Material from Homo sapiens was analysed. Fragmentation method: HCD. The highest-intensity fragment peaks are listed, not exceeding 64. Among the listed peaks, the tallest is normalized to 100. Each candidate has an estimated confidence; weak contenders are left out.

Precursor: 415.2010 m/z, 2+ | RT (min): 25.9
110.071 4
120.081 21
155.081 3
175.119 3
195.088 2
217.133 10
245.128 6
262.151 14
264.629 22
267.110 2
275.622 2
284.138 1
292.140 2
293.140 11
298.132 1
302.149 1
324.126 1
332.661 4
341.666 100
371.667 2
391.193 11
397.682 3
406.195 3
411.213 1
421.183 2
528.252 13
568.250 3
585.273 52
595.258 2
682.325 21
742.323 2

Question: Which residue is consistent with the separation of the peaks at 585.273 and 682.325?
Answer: A residue mass of 97.053, that of proline (P), matches the observed gap of 97.052.

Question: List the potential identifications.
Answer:
  FPGHESR [0.99]

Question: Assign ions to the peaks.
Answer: y1 (175.119), y2 (262.151), y3 (391.193), y4 (528.252), y4++ (264.629), y5 (585.273), y5++ (293.140), y6 (682.325), y6++ (341.666), b2 (245.128), b3 (302.149), b5 (568.250), y6-H2O++ (332.661), b3-H2O (284.138), b5-H2O++ (275.622), a2 (217.133), prec-H2O++ (406.195), PG internal (155.081), GH internal (195.088), HE internal (267.110), PGH internal (292.140), PGHE internal (421.183), imm(H) (110.071), imm(F) (120.081)

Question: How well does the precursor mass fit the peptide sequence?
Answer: Referenced to the computed m/z of 415.2012, the error is -0.5 ppm.